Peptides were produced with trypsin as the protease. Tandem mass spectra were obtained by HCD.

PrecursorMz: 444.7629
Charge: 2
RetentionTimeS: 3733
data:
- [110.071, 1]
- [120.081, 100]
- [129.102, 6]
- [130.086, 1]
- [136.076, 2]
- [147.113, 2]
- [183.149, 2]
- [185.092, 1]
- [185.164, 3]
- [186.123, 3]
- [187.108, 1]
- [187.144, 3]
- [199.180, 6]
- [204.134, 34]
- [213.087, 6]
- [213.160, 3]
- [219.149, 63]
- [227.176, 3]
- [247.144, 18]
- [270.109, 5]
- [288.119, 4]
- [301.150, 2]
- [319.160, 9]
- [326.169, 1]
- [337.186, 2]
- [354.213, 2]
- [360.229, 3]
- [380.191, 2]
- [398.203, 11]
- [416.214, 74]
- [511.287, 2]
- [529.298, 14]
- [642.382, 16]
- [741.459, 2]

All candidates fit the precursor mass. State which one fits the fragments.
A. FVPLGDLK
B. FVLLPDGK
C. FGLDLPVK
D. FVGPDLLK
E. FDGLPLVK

Select B (FVLLPDGK).

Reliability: 99%
Fragment assignments: 147.113 -> y1 | 204.134 -> y2 | 319.160 -> y3 | 416.214 -> y4 | 529.298 -> y5 | 642.382 -> y6 | 247.144 -> b2 | 360.229 -> b3 | 129.102 -> y1-H2O | 130.086 -> y1-NH3 | 186.123 -> y2-H2O | 187.108 -> y2-NH3 | 301.150 -> y3-H2O | 398.203 -> y4-H2O | 511.287 -> y5-H2O | 219.149 -> a2 | 185.092 -> internal PD-CO | 185.164 -> internal VL-CO | 199.180 -> internal LL-CO | 213.087 -> internal PD | 213.160 -> internal VL | 227.176 -> internal LL | 270.109 -> internal PDG | 326.169 -> internal LPD | 120.081 -> immonium F